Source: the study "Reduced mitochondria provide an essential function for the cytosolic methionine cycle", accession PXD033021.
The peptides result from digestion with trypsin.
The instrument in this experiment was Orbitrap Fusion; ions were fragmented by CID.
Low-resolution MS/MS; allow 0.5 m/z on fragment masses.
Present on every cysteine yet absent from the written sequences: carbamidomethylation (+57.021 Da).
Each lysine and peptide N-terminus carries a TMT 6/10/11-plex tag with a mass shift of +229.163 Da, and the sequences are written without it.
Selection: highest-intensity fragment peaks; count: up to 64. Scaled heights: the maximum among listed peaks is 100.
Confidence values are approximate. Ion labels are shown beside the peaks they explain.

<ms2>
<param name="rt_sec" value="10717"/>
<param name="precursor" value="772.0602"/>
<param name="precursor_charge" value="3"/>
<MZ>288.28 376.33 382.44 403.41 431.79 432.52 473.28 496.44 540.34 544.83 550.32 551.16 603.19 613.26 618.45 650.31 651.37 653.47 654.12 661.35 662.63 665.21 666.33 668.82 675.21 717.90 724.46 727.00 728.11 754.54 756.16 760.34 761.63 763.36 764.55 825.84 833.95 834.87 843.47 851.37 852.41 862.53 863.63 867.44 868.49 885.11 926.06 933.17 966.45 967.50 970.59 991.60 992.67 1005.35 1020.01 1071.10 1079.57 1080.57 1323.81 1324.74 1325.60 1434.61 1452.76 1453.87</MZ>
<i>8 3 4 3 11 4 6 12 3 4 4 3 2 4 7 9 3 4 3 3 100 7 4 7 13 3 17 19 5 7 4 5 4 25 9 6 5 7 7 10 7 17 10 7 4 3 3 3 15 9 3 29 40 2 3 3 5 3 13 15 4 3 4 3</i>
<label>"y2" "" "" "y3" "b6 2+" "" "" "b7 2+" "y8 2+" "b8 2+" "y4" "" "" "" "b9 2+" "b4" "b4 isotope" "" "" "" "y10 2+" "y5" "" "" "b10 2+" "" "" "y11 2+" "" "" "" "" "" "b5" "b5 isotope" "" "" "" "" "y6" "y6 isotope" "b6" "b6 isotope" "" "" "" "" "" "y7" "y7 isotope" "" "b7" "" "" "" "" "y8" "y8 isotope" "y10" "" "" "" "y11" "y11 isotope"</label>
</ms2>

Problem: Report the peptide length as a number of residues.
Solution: Residues: 17.

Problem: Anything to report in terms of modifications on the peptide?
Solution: No, none.

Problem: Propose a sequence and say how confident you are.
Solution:
1) GEYALVEPFIDWDFDLR 0.99